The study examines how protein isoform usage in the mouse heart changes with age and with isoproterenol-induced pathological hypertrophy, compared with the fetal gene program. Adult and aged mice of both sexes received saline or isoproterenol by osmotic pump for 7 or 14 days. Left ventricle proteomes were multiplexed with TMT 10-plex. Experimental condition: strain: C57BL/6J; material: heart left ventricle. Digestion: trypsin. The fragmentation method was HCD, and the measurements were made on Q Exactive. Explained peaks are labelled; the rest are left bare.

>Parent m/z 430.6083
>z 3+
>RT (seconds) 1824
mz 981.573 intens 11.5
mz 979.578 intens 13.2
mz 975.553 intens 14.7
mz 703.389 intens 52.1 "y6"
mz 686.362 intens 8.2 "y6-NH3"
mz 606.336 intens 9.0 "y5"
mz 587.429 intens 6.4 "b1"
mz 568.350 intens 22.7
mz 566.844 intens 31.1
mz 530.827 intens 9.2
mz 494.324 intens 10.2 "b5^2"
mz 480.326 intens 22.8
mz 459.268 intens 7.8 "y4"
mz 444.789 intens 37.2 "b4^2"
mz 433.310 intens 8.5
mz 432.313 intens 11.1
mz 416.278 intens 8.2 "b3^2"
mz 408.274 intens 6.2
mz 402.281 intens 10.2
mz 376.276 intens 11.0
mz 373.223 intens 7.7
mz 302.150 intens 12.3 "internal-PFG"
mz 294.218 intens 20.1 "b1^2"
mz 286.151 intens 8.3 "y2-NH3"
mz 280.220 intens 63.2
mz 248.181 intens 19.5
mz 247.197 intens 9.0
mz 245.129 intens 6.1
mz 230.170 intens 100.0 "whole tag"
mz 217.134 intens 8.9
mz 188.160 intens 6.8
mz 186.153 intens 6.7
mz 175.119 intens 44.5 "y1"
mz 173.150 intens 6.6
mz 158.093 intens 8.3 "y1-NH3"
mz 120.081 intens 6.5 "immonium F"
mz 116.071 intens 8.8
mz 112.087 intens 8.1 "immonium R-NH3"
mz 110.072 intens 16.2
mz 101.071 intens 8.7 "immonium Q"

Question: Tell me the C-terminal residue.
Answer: R, arginine.

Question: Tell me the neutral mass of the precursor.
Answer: 1288.803 Da, which is the difference m/z − 1.00728 multiplied by 3.

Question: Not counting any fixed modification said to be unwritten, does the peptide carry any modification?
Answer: Yes, report a TMT 6/10/11-plex tag on the N-terminus and a TMT 6/10/11-plex tag on K1.

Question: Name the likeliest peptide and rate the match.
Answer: (+229.16)-K(+229.16)PFGVQR
ID confidence: 99%